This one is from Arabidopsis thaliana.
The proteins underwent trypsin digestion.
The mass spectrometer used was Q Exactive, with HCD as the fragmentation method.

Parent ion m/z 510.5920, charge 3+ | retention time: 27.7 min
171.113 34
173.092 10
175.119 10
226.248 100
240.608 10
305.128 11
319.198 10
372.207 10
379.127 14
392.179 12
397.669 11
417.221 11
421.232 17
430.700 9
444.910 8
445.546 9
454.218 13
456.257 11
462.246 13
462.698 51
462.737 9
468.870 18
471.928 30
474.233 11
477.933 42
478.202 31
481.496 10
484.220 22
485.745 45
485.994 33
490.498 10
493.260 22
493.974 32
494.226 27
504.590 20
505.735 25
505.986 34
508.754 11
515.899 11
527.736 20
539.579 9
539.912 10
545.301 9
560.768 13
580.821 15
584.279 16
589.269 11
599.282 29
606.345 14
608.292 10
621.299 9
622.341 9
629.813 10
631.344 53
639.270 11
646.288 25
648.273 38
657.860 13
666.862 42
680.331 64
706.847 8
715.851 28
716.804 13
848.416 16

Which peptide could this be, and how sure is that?
1) VATALKS(ph)WHHTAK | very high

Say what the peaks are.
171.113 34 b2
173.092 10 n/a
175.119 10 n/a
226.248 100 n/a
240.608 10 n/a
305.128 11 n/a
319.198 10 y3
372.207 10 n/a
379.127 14 n/a
392.179 12 n/a
397.669 11 n/a
417.221 11 n/a
421.232 17 n/a
430.700 9 n/a
444.910 8 n/a
445.546 9 n/a
454.218 13 n/a
456.257 11 y4
462.246 13 n/a
462.698 51 n/a
462.737 9 n/a
468.870 18 n/a
471.928 30 n/a
474.233 11 n/a
477.933 42 parent-98^3
478.202 31 n/a
481.496 10 n/a
484.220 22 n/a
485.745 45 n/a
485.994 33 n/a
490.498 10 n/a
493.260 22 n/a
493.974 32 n/a
494.226 27 n/a
504.590 20 parent-18^3
505.735 25 n/a
505.986 34 n/a
508.754 11 n/a
515.899 11 n/a
527.736 20 n/a
539.579 9 n/a
539.912 10 n/a
545.301 9 y9-98^2
560.768 13 n/a
580.821 15 y10-98^2
584.279 16 n/a
589.269 11 n/a
599.282 29 n/a
606.345 14 n/a
608.292 10 n/a
621.299 9 y10-17^2
622.341 9 n/a
629.813 10 y10^2
631.344 53 y11-98^2
639.270 11 n/a
646.288 25 n/a
648.273 38 n/a
657.860 13 n/a
666.862 42 y12-98^2
680.331 64 y11^2
706.847 8 y12-18^2
715.851 28 y12^2
716.804 13 n/a
848.416 16 y7-98

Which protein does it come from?
MLO-like protein 6 (MLO6, Q94KB7), residues 449 to 461 (other genes whose proteins hold it: 2).

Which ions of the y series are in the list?
y3, y4, y10, y11 and y12.

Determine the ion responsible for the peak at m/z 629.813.
m/z 629.813 corresponds to y10^2, i.e. the last 10 residues (ALKSWHHTAK), charge 2+.